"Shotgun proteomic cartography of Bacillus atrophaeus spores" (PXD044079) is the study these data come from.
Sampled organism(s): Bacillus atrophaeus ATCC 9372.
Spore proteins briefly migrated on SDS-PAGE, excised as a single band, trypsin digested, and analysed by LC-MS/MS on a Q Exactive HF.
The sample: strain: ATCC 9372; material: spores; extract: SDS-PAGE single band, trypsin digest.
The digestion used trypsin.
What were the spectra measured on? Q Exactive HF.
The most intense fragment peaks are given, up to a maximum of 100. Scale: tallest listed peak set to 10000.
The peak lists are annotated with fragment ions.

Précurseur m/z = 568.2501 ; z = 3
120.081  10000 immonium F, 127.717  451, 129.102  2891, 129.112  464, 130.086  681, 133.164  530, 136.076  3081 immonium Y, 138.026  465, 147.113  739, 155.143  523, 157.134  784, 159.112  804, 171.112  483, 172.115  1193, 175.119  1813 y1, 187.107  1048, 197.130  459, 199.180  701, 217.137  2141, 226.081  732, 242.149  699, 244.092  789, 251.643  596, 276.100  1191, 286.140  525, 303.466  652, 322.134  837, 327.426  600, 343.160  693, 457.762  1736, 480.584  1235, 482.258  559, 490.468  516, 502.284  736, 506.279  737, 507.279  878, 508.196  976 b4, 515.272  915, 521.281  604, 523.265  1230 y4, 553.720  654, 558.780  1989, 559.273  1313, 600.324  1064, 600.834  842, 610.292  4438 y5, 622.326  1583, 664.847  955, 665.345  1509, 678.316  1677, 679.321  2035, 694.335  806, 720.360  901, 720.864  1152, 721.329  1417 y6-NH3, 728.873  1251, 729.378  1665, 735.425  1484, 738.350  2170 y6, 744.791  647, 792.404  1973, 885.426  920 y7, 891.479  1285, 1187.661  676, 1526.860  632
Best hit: TMM[+15.9949]QYFFQSSNFR, 60% / TM[+15.9949]MQYFFQSSNFR, 40%
Taxon: Bacillus atrophaeus
Measured neutral mass: 1701.728 Da